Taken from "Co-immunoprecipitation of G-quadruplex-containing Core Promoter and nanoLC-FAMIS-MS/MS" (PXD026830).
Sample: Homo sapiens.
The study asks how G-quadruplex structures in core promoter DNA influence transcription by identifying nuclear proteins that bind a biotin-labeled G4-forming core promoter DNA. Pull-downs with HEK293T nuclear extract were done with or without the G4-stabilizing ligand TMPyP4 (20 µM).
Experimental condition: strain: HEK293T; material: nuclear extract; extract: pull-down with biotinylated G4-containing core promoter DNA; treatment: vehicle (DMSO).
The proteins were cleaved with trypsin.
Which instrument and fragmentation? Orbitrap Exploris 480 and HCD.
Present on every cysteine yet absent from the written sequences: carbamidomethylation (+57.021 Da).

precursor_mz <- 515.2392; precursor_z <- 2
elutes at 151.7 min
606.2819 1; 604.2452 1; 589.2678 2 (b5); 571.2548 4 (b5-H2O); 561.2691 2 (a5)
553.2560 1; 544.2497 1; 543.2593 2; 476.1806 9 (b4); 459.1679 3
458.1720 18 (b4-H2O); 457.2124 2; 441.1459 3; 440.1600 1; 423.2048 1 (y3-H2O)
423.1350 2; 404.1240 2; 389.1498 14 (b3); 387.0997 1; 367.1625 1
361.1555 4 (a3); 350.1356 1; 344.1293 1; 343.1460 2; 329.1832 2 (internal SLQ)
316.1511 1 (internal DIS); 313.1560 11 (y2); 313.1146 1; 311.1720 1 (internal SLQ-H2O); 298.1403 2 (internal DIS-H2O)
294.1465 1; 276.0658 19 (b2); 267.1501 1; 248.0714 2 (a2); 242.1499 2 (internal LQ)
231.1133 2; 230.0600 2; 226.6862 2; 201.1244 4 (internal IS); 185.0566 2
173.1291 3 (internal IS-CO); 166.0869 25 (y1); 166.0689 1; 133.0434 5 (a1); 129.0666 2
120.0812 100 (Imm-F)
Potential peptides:
1. CDISLQFF 99%
Modified residues: only the fixed ones; Chemical formula: C47H68N10O14S; Intensity explained: 85%; Protein: X-ray repair cross-complementing protein 5 (XRCC5, P13010)